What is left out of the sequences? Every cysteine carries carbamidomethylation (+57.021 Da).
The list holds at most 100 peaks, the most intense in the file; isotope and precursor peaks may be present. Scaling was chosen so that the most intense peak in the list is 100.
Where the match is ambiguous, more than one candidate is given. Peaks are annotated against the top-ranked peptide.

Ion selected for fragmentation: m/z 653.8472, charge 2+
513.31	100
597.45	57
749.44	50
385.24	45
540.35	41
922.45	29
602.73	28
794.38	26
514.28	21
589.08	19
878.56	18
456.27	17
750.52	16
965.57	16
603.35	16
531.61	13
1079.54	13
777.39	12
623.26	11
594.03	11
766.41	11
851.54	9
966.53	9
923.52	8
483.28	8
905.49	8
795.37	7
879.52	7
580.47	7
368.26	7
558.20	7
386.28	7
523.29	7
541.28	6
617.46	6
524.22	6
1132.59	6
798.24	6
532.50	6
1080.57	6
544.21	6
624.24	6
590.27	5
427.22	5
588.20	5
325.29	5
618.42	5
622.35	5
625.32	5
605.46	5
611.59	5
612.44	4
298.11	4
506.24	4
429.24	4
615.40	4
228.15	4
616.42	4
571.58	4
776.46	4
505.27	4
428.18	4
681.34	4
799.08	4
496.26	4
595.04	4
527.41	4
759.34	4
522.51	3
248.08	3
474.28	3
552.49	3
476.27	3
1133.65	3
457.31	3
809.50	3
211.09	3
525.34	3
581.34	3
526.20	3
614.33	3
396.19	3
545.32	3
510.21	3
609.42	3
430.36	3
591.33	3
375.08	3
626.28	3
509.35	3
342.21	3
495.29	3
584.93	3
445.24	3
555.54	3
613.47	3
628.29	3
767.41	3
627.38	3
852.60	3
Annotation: 385.24 = y3; 456.27 = y4; 513.31 = y5; 749.44 = y7; 878.56 = y8; 965.57 = y9; 483.28 = y9²⁺; 1079.54 = y10; 540.35 = y10²⁺; 597.45 = y11²⁺; 228.15 = b2; 342.21 = b3; 429.24 = b4; 558.20 = b5; 794.38 = b7; 851.54 = b8; 922.45 = b9; 1132.59 = b11; 368.26 = y3-NH3; 495.29 = y5-H2O; 496.26 = y5-NH3; 211.09 = b2-NH3; 776.46 = b7-H2O; 777.39 = b7-NH3; 905.49 = b9-NH3; 766.41 = a7; 386.28 = y3 M+1; 457.31 = y4 M+1; 514.28 = y5 M+1; 750.52 = y7 M+1; 795.37 = b7 M+1; 852.60 = b8 M+1; 879.52 = y8 M+1; 923.52 = b9 M+1; 966.53 = y9 M+1; 1080.57 = y10 M+1; 1133.65 = b11 M+1
Rank 1: INNSEVHGAPIR [0.98]
Calculated monoisotopic mass: 1305.6789 Da | Backbone bonds with an ion: 9 of 11 | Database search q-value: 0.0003 | Residues whose order the peaks leave open: V6-H7, P10-I11

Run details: The study covers Mesomycoplasma hyopneumoniae 232 and Mycoplasma feriruminatoris. Sample details: strain: 232; material: cells; medium: Hayflick medium without glucose with 0.5% sodium pyruvate; time: 48 h growth. Digestion of the proteins employed trypsin. Data were collected with CID fragmentation on LTQ Orbitrap Velos. Fragment masses are of low resolution, good to about 0.5 m/z.